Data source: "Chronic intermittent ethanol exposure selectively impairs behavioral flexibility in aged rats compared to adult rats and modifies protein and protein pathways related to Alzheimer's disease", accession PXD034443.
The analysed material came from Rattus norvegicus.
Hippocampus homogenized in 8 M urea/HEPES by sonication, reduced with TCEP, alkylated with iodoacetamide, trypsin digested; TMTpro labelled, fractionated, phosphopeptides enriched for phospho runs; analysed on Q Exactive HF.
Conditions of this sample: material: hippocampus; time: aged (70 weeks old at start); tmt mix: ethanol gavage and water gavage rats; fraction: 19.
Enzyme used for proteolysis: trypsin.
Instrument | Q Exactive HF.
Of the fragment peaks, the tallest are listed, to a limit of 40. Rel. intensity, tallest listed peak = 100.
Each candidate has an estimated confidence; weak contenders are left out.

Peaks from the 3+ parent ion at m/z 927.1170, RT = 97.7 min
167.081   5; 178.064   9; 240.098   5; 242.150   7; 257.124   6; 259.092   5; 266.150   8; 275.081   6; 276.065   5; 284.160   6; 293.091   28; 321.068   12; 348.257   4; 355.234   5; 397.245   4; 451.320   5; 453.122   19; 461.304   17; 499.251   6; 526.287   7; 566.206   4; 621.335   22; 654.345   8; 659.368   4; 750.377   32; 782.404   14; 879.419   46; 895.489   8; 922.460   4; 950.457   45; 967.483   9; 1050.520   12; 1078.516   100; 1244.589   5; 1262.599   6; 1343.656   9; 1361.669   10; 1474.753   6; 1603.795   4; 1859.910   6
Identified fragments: 293.091 [y2]; 453.122 [y3]; 566.206 [y4]; 461.304 [b2]; 621.335 [b3]; 750.377 [b4]; 879.419 [b5]; 950.457 [b6]; 1078.516 [b7]; 1262.599 [b9]; 1361.669 [b10]; 1474.753 [b11]; 1603.795 [b12]; 1859.910 [b14]; 275.081 [y2-H2O]; 276.065 [y2-NH3]; 1244.589 [b9-H2O]; 1343.656 [b10-H2O]; 922.460 [a6]; 1050.520 [a7]; 242.150 [int. QI]; 257.124 [int. QQ]; 259.092 [int. EE]; 266.150 [int. PSV-H2O]; 284.160 [int. PSV]; 321.068 [int. C[+57.0215]C[+57.0215]]; 355.234 [int. QIL]; 397.245 [int. PSVL]; 499.251 [int. LEQQ]; 526.287 [int. PSVLE]; 654.345 [int. PSVLEQ]
Assignment: [+304.2071]-GVC[+57.0215]EEAQPSVLEQQILQLC[+57.0215]C[+57.0215]N
Match confidence: 0.99
Modifications: a TMTpro tag on the N-terminus, carbamidomethylation on C3, carbamidomethylation on C19 and carbamidomethylation on C20; Molecular formula: C109[13C]7H192N30[15N]2O40S3; Monoisotopic mass: 2778.3311 Da; Intensity explained: 88%; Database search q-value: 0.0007; Observed mass: 2778.329 Da